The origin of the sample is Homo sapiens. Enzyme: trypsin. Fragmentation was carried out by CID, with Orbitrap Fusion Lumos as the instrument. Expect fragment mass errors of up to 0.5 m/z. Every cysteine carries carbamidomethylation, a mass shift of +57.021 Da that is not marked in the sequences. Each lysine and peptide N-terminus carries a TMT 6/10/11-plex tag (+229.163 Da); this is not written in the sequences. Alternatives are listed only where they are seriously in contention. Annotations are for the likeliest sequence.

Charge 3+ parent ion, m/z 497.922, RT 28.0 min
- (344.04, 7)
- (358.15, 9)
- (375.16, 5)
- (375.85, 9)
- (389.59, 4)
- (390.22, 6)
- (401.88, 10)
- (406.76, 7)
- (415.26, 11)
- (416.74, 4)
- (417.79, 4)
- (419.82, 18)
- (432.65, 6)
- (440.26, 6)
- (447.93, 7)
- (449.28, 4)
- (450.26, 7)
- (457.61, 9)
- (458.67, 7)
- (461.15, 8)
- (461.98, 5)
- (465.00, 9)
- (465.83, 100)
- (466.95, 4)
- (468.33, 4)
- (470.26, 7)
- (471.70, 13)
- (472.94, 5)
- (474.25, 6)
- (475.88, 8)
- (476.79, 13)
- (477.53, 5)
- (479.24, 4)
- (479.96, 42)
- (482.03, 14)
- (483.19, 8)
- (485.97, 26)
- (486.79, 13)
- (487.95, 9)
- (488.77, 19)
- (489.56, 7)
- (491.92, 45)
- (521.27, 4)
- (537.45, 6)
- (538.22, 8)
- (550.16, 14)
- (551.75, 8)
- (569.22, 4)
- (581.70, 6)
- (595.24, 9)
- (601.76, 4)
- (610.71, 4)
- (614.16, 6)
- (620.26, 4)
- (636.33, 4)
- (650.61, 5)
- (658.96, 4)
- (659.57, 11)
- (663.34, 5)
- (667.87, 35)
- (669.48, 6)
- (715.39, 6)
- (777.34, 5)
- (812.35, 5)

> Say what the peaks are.
b4++ or a1 358.15, y3 390.22, b5++ 415.26, b6++ 471.70, prec-H2O+++ 491.92, y4 550.16, b8++ 595.24, b9++ 659.57, y5 663.34, b4 715.39, y6 777.34

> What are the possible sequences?
REAENLCSQR
Estimated probability: 98%
Not ruled out: none